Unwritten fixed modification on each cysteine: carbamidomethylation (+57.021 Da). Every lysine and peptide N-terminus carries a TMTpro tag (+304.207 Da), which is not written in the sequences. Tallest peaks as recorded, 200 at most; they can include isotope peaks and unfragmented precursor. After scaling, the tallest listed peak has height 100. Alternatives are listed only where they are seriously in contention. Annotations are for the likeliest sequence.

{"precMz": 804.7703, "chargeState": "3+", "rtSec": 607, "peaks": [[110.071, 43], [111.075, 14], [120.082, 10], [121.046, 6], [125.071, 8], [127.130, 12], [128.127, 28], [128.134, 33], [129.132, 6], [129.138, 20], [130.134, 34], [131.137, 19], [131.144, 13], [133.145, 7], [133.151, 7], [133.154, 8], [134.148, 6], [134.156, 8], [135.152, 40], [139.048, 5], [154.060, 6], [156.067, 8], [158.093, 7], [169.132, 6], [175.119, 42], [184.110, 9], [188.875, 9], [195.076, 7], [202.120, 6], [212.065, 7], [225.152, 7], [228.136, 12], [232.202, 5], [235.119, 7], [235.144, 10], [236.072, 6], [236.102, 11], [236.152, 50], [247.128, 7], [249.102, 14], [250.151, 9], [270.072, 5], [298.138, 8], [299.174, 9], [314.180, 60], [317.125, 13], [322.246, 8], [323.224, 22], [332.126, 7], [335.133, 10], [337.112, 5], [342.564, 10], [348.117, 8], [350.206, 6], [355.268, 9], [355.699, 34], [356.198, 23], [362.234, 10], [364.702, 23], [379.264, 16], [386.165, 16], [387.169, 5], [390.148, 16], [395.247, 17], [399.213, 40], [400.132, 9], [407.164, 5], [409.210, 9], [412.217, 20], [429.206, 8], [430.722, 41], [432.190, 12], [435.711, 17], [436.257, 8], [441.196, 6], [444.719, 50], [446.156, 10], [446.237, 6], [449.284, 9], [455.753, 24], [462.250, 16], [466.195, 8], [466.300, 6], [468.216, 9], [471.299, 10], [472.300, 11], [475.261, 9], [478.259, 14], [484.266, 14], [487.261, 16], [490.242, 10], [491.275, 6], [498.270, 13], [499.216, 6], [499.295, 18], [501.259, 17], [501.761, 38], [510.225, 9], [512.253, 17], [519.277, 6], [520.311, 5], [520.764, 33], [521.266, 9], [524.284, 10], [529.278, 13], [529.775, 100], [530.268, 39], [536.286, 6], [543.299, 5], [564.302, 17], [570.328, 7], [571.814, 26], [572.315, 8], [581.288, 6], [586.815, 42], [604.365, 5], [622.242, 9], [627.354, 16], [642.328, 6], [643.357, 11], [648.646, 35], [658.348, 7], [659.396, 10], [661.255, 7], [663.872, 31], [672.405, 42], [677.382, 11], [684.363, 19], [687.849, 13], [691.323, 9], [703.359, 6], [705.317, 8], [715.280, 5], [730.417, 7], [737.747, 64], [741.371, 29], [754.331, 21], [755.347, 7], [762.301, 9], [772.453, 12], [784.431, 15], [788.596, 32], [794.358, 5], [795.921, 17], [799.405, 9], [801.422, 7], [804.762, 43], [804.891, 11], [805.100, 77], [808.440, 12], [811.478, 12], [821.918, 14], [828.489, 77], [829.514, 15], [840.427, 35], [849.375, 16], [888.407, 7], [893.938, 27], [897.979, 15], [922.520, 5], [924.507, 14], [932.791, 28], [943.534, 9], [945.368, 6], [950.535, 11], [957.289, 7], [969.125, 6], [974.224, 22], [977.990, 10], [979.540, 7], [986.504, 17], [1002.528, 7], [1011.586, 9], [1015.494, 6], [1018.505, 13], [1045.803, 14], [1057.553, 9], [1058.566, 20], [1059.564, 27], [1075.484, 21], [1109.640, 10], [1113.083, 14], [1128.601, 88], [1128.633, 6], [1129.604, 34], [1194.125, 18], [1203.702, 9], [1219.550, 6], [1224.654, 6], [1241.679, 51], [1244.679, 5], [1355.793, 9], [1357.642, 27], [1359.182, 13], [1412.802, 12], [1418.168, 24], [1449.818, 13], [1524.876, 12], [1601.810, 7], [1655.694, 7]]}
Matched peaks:
110.071,imm(H)
127.130,tag reporter
128.127,tag reporter
128.134,tag reporter
129.132,tag reporter
129.138,tag reporter
130.134,tag reporter
131.137,tag reporter
131.144,tag reporter
133.145,tag reporter
133.151,tag reporter
133.154,tag reporter
134.148,tag reporter
134.156,tag reporter
135.152,tag reporter
158.093,y1-NH3
175.119,y1
250.151,b2++
299.174,internal LAN
314.180,b4++
355.699,b5-H2O++
356.198,b5-H2O++ 13C
362.234,b1
364.702,b5++
386.165,internal NDGV
387.169,internal NDGV 13C
429.206,y4-NH3
432.190,internal GTCL
435.711,b6-H2O++
444.719,b6++
446.237,y4
471.299,a2
499.295,b2
501.259,b7++
520.764,b8-H2O++
521.266,b8-H2O++ 13C
529.278,y10++
529.775,b8++
570.328,b3
627.354,b4
672.405,y6
684.363,y20+++
811.478,y8-NH3
828.489,y8
943.534,y9
1057.553,y10
1128.601,y11
1129.604,y11 13C
1224.654,y12-NH3
1241.679,y12
1524.876,y15
Proposed peptide: GHAGTCLGILANDGVLLAAER (confident)
Elemental formula: C97[13C]7H175N29[15N]2O32S
Share of listed intensity explained: 37%
Bond coverage: 16 of 20
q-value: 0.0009
Protein: Proteasome subunit alpha type-4 (PSMA4, P25789)
Position in protein: 29-49
Protein's organism: Homo sapiens
Order not fixed by the main ion series: G14-V15, A18-E20

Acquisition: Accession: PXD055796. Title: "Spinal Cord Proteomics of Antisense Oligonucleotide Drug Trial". Source organism: Homo sapiens. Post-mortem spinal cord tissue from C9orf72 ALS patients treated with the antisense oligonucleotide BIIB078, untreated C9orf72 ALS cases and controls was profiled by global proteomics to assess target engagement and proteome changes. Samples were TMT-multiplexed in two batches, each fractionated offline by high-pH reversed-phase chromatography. Protein digestion was performed with trypsin. Fragmentation by HCD; spectra measured on Orbitrap Astral.